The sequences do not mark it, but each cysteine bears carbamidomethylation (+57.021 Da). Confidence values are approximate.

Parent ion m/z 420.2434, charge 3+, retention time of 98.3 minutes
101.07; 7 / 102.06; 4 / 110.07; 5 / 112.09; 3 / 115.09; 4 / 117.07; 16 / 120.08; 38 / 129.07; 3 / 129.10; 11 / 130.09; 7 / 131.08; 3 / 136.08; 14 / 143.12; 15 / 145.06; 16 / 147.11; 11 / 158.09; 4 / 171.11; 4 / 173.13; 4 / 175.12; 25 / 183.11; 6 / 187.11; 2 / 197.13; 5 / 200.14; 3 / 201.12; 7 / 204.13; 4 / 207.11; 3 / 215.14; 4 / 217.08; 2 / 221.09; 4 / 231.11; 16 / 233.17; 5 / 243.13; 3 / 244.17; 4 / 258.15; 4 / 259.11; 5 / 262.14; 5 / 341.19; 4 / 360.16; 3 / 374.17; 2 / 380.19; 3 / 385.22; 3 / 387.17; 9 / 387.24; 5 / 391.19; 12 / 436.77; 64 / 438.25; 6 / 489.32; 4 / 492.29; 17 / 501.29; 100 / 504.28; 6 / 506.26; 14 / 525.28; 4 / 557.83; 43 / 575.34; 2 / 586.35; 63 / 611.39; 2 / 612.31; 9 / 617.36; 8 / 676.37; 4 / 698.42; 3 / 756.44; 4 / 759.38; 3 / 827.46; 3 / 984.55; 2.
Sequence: SGIEVRLISER (prob. 0.99)
Modifications: none
Formula: C53H95N17O18
Explained intensity: 66%
Bonds covered: 9 of 10
Fragment annotation: y1 175.12 | y3 391.19 | y4 504.28 | y5 617.36 | y6++ 387.24 | y7++ 436.77 | y8++ 501.29 | y9++ 557.83 | y10++ 586.35 | b2 145.06 | b3 258.15 | y1-NH3 158.09 | y3-NH3 374.17 | y6-NH3 756.44 | y8-NH3 984.55 | y8-H2O++ 492.29 | a2 117.07 | int GI-CO 143.12 | int GI 171.11 | int IS-CO 173.13 | int IS-H2O 183.11 | int IS 201.12 | int IE-CO 215.14 | int SE 217.08 | int IE 243.13 | int EVR 385.22 | imm E 102.06 | imm R-NH3 112.09

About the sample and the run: Sample organism: Homo sapiens. Sample conditions: material: colorectal tissue, microdissected cells (FFPE); clinical group: cancer. Cleavage enzyme: trypsin. How were the ions fragmented? By HCD.